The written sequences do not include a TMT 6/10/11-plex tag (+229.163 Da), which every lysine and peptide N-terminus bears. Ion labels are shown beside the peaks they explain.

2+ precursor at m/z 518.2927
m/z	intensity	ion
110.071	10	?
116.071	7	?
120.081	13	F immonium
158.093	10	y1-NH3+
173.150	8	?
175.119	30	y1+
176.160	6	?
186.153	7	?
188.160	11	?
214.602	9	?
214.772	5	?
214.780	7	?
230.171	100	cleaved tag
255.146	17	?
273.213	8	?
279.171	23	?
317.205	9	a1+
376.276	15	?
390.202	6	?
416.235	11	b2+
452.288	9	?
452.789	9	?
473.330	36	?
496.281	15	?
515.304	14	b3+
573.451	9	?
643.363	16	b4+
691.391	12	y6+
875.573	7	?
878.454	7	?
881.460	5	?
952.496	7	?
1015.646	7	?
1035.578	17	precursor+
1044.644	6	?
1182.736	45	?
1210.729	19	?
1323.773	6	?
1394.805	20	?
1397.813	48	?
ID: DAVQFAR - 0.95
Modified residues: only the fixed ones; Molecular formula: C43[13C]4H75N12[15N]O13; Theoretical neutral mass: 1034.5712 Da; Mass error: -0.3 ppm; Backbone bonds with an ion: 5 of 6; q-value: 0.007; Source protein: Calpain-7 (CAPN7, Q9Y6W3); Location: 9-15; Taxon: Homo sapiens; Observed mass: 1034.571 Da; Stretches of unproven order: F5-A6

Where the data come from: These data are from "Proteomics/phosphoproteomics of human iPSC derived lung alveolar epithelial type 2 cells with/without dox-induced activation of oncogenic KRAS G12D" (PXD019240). The sample comes from Homo sapiens. Recorded for this sample: strain: iPSC line with NKX2-1 GFP and SFTPC tdTomato reporters; material: iPSC-derived alveolar epithelial type 2 cells; genotype: doxycycline-inducible KRAS G12D in AAVS1; extract: whole proteome; tmt mix: doxycycline vs vehicle. Protease for the digest: trypsin. Instrument = Q Exactive HF-X. Fragment m/z values are singly charged equivalents where a charge could be assigned, and as recorded otherwise.